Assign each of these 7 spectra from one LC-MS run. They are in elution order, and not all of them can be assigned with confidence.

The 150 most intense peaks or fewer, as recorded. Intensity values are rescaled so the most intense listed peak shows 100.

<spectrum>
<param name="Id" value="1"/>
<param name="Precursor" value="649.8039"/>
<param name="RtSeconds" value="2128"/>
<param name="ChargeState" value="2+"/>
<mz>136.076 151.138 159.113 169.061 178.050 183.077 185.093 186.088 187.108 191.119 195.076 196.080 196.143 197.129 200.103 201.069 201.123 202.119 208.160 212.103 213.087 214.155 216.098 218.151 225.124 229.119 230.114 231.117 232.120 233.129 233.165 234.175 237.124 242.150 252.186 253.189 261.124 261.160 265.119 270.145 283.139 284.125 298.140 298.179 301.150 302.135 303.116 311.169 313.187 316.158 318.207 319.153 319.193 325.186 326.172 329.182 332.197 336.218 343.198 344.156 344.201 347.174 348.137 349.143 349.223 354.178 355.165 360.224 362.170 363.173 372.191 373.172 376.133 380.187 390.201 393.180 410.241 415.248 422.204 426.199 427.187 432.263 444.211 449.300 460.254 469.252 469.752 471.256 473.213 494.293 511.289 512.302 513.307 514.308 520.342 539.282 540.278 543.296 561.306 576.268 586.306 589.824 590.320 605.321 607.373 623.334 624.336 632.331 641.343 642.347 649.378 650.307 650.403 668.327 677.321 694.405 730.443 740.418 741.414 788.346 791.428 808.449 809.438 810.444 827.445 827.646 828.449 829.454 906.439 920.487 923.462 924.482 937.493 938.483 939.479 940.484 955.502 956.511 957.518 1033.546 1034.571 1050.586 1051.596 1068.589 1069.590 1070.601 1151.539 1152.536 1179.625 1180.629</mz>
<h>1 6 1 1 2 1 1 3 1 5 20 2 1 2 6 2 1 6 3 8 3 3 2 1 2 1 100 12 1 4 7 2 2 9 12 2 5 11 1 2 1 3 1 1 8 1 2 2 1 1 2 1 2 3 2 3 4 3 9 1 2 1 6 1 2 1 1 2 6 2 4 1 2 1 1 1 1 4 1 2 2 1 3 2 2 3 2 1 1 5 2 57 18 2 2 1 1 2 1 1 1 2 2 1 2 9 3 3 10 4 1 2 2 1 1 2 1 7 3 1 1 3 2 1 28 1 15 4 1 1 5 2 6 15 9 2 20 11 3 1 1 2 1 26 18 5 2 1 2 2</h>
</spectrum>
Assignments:
151.138,y1
208.160,y2
318.207,y3-H2O
319.193,y3-NH3
336.218,y3
348.137,a2
349.143,a2 13C
376.133,b2
449.300,y4
520.342,y5
576.268,y10 2+
607.373,y6
694.405,y7
791.428,y8-NH3
808.449,y8
1151.539,y10
1152.536,y10 13C
ID: FC[+125.0477]DNSSAIQGK[+4.0251], 0.90

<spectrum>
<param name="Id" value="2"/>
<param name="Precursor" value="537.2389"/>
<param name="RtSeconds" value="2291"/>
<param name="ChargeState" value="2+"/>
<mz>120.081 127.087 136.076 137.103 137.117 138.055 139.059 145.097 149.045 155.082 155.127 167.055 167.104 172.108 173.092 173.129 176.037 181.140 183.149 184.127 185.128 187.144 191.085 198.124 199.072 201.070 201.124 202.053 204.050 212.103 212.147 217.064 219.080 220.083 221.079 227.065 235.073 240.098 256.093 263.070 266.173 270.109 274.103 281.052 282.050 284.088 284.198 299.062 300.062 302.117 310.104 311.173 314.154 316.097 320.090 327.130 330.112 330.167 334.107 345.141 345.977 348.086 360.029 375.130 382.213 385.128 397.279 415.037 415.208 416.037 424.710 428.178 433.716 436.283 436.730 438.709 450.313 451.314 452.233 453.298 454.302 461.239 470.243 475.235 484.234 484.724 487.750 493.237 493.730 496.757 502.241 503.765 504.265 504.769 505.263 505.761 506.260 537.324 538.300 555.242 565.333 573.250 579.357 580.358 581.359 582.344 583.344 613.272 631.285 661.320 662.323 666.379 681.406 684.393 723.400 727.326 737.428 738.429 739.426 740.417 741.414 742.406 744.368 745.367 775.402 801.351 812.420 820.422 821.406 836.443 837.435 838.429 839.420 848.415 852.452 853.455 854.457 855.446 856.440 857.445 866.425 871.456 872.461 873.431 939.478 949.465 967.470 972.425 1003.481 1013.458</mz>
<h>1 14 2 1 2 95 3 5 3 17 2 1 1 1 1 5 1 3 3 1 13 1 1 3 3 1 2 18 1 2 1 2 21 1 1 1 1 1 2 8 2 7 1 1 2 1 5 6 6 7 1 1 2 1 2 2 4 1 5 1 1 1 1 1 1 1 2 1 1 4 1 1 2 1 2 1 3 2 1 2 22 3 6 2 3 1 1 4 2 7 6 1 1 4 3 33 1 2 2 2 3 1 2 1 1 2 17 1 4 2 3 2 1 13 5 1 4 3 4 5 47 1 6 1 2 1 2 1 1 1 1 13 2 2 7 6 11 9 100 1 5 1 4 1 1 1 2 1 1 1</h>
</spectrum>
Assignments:
137.117,y1-H2O
155.127,y1
302.117,a2
330.112,b2
415.208,y3
484.234,y4-H2O
502.241,y4
613.272,y5-H2O
631.285,y5
744.368,y6
745.367,y6 13C
972.425,y7
ID: TC[+125.0477]IESMEK[+8.0142], 0.75

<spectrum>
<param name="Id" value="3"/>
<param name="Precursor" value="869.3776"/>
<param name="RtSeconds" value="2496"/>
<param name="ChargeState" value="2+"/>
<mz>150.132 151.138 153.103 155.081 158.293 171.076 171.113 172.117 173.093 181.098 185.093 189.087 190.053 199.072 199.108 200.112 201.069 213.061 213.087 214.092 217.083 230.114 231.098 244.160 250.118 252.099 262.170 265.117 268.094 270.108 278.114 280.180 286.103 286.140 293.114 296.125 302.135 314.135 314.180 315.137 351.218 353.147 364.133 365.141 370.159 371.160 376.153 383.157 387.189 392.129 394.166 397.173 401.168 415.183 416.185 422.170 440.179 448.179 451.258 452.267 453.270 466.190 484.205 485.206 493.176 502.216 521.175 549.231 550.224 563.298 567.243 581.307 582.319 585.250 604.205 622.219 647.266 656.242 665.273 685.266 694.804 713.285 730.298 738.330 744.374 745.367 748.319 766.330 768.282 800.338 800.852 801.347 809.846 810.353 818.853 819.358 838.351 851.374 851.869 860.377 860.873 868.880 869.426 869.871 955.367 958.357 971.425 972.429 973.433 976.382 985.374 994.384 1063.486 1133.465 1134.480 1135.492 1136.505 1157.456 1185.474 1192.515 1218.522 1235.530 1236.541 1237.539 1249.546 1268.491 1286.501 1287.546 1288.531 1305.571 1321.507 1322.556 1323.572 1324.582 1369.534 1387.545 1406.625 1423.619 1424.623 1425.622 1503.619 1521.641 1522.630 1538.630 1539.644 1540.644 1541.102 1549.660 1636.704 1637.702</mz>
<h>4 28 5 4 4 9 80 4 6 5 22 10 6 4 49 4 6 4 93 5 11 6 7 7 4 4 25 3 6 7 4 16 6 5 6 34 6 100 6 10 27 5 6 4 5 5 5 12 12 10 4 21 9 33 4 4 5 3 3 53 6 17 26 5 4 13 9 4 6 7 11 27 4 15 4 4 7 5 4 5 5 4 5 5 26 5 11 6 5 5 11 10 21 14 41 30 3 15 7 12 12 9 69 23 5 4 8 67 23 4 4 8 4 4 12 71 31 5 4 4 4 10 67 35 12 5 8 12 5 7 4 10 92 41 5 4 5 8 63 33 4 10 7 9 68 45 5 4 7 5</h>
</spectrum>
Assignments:
151.138,y1
155.081,int(TA-H2O)
171.076,int(TS-H2O)
171.113,a2
172.117,a2 13C
173.093,int(TA)
181.098,b2-H2O
185.093,int(PD-CO)
189.087,int(TS)
199.072,int(DT-H2O)
199.108,b2
200.112,b2 13C
213.087,int(PD)
214.092,int(PD) 13C
217.083,int(DT)
231.098,int(ET)
262.170,y2-H2O
265.117,int(TY)
280.180,y2
286.140,a3
293.114,int(YE)
296.125,b3-H2O
302.135,int(ETA)
314.135,b3
315.137,b3 13C
351.218,y3
364.133,int(YC[+125.0477]-CO)
387.189,a4
392.129,int(YC[+125.0477])
397.173,b4-H2O
401.168,int(PDTS)
415.183,b4
416.185,b4 13C
452.267,y4
453.270,y4 13C
484.205,b5-H2O
485.206,b5-H2O 13C
493.176,int(TYC[+125.0477])
502.216,b5
521.175,int(C[+125.0477]YE)
563.298,y5-H2O
581.307,y5
585.250,b6-H2O
622.219,int(C[+125.0477]YET)
656.242,int(TYC[+125.0477]Y)
738.330,a7
744.374,y6
748.319,b7-H2O
766.330,b7
809.846,y13-H2O 2+
810.353,y13-H2O 2+ 13C
818.853,y13 2+
819.358,y13 2+ 13C
860.377,p-H2O 2+
860.873,p-H2O 2+ 13C
972.429,y7
973.433,y7 13C
976.382,b8-H2O
994.384,b8
1135.492,y8
1136.505,y8 13C
1157.456,b9
1218.522,y9-H2O
1236.541,y9
1237.539,y9 13C
1268.491,b10-H2O
1286.501,b10
1305.571,y10-H2O
1323.572,y10
1324.582,y10 13C
1369.534,b11-H2O
1387.545,b11
1424.623,y11
1425.622,y11 13C
1521.641,y12-H2O
1539.644,y12
1540.644,y12 13C
1636.704,y13
1637.702,y13 13C
ID: TPDTSTYC[+125.0477]YETAEK[+4.0251], 0.90

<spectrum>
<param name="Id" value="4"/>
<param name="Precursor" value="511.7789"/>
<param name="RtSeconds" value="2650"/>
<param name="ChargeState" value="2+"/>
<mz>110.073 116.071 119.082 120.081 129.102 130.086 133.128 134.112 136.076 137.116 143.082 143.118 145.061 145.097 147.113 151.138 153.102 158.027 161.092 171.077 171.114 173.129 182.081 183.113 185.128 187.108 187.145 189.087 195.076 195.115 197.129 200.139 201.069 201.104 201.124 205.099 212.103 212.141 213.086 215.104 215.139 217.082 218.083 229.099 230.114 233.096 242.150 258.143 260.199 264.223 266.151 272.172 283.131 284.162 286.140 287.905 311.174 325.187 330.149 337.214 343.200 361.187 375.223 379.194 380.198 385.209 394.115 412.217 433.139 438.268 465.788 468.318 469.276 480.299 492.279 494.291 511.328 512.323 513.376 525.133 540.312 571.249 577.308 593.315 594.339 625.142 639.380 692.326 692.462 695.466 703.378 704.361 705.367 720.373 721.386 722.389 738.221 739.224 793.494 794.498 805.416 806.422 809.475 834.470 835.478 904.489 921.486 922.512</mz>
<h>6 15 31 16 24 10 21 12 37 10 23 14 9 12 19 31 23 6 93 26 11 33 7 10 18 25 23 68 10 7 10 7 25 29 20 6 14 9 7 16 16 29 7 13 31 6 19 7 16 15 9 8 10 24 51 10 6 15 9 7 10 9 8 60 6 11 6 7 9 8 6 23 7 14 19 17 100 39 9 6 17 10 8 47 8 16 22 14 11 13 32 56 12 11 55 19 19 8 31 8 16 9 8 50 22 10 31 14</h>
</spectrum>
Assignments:
133.128,y1-H2O
134.112,y1-NH3
151.138,y1
161.092,a2
171.077,b2-H2O
189.087,b2
284.162,b3-H2O
325.187,int(IQT-H2O)
343.200,int(IQT)
361.187,y2-H2O
379.194,y2
380.198,y2 13C
412.217,b4-H2O
492.279,y3
703.378,y5-H2O
704.361,y5-NH3
705.367,y5-NH3 13C
721.386,y5
722.389,y5 13C
834.470,y6
835.478,y6 13C
ID: TSIQTLC[+125.0477]K[+4.0251], 0.90

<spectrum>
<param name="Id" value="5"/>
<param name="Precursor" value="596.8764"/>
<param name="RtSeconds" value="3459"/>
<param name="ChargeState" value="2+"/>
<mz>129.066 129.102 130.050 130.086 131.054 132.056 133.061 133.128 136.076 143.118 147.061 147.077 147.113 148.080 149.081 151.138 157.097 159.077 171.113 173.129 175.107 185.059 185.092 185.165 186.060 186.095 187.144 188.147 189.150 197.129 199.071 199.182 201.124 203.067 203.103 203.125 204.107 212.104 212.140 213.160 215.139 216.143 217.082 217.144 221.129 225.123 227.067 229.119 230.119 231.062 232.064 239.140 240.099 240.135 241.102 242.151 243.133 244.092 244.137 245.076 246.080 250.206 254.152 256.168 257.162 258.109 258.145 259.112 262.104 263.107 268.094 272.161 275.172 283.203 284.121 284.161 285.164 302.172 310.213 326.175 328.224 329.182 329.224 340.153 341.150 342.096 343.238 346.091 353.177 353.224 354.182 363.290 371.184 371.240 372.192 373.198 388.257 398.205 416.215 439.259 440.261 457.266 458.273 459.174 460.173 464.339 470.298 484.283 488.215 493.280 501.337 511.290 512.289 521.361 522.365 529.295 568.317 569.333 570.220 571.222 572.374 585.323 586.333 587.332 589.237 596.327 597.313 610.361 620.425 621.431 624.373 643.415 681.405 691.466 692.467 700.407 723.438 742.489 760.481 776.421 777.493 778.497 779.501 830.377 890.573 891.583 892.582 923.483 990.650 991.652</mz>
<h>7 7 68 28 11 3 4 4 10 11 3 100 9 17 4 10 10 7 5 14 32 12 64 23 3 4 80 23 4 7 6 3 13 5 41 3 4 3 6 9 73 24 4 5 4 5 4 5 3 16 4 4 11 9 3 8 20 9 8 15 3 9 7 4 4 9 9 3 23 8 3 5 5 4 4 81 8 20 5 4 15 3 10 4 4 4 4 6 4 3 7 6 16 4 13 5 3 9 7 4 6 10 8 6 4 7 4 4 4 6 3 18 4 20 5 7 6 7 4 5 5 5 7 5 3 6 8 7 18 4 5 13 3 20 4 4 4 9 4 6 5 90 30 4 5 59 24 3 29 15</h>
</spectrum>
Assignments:
133.128,y1-H2O
151.138,y1
175.107,a2
185.092,b2-H2O
186.095,b2-H2O 13C
203.103,b2
204.107,b2 13C
240.135,int(SAV-H2O)
250.206,y2
254.152,int(ISA-H2O)
258.145,int(SAV)
272.161,int(ISA)
284.161,b3-H2O
285.164,b3-H2O 13C
302.172,b3
329.182,int(AVGT)
363.290,y3
464.339,y4
484.283,b5-H2O
521.361,y5
522.365,y5 13C
620.425,y6
621.431,y6 13C
691.466,y7
692.467,y7 13C
760.481,y8-H2O
778.497,y8
779.501,y8 13C
891.583,y9
892.582,y9 13C
990.650,y10
991.652,y10 13C
ID: TTVISAVGTIVK(+4), 0.99

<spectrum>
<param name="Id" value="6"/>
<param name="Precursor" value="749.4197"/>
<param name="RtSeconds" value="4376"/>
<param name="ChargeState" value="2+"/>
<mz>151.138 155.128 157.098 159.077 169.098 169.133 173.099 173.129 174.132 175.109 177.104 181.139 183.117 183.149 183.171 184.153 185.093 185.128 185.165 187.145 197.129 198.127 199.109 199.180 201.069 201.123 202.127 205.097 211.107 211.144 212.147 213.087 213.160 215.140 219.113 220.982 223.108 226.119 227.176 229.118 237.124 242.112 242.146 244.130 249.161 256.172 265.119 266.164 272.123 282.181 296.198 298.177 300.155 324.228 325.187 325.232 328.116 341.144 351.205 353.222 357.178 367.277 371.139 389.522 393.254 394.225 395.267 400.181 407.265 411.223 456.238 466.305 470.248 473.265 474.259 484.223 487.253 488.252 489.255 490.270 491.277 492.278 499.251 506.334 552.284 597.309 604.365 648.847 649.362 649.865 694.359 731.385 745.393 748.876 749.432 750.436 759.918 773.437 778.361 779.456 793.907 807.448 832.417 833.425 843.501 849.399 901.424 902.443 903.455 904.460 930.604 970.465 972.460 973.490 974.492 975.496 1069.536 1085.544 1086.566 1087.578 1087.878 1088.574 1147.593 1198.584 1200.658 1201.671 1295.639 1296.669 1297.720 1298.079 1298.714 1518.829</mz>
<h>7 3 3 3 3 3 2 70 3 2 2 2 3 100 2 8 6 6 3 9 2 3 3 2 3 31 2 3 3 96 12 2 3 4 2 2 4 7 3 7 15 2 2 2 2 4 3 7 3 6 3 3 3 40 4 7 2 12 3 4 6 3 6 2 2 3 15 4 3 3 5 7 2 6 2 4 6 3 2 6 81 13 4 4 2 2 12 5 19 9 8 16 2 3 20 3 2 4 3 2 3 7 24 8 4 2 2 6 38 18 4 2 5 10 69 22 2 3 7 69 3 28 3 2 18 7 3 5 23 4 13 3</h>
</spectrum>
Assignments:
151.138,y1
169.133,int(VP-CO)
173.129,a2
174.132,a2 13C
183.149,int(PL-CO)
184.153,int(PL-CO) 13C
185.128,int(LA)
197.129,int(VP)
199.180,int(LL-CO)
201.123,b2
202.127,b2 13C
211.144,int(PL)
212.147,int(PL) 13C
226.119,int(PQ)
227.176,int(LL)
266.164,y2
298.177,b3
324.228,int(PLL)
325.232,int(PLL) 13C
341.144,int(PQD)
371.139,int(AAC[+125.0477])
393.254,b4-H2O
394.225,y3
395.267,int(PLLA)
466.305,int(PLLAA)
473.265,y4-H2O
484.223,int(LAAC[+125.0477])
491.277,y4
492.278,y4 13C
506.334,b5-H2O
604.365,y5
649.362,y11 2+
649.865,y11 2+ 13C
694.359,int(PLLAAC[+125.0477])
832.417,y6
833.425,y6 13C
903.455,y7
904.460,y7 13C
974.492,y8
975.496,y8 13C
1087.578,y9
1088.574,y9 13C
1200.658,y10
1201.671,y10 13C
1297.720,y11
1298.714,y11 13C
ID: TVPLLAAC[+125.0477]LPQDK[+4.0251], 0.90

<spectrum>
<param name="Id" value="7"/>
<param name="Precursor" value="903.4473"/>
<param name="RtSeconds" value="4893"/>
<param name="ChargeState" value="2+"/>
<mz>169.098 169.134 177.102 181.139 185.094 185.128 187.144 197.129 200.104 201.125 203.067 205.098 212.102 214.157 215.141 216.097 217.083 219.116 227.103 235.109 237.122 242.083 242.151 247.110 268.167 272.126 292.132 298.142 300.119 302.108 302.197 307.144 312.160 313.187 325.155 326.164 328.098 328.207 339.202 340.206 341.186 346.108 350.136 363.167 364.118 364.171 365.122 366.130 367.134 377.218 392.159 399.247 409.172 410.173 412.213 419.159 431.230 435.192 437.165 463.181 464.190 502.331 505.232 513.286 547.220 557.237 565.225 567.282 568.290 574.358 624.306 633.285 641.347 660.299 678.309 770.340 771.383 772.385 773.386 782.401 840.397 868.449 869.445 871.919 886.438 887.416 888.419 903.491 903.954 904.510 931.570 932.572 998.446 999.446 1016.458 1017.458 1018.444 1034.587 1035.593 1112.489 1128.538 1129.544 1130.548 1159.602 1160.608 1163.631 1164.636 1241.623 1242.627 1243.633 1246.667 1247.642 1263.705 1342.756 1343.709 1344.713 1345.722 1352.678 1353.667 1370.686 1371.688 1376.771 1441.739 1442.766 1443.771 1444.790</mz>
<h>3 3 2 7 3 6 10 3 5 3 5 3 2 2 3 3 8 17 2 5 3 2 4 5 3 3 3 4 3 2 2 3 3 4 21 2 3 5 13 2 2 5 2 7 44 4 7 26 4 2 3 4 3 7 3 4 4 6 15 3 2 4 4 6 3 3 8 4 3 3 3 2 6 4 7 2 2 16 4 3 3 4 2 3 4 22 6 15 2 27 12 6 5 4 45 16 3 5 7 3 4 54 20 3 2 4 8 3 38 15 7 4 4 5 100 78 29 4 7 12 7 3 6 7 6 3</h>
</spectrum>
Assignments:
185.128,y1
217.083,b2
300.119,b3-CH4SO
346.108,b3-H2O
364.118,b3
365.122,b3 13C
435.192,a4
463.181,b4
574.358,y4
931.570,y7
932.572,y7 13C
1159.602,y8
1160.608,y8 13C
1246.667,y9
1343.709,y10
1344.713,y10 13C
1345.722,y10 13C2
1442.766,y11
1443.771,y11 13C
ID: SEM[+15.9949]VPSC[+125.0477]PFIYIIR[+10.0083], 0.70

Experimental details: The sample originates from Homo sapiens. The study asks how cells tolerate RNA damage caused by the chemotherapeutic nucleoside analogue azacytidine, and identifies RNF25 as a resistance factor and GCN1/GCN2 as mediators of the integrated stress response. Triple-SILAC-labelled HAP1 cells of different genotypes (control AAVS, RNF25, GCN1 or GCN2 knockout) were treated with cytidine or azacytidine for 4 hours. Labels were pooled, and ubiquitylome (diGly) and phosphoproteome enrichments were analysed. Sample conditions: strain: HAP1; material: cells; dose: 5 µM; time: 4 hours; extract: diGly (ubiquitin remnant) peptide enrichment. Peptides were generated by digestion with trypsin. Note that the data were acquired on Q Exactive Plus with HCD fragmentation.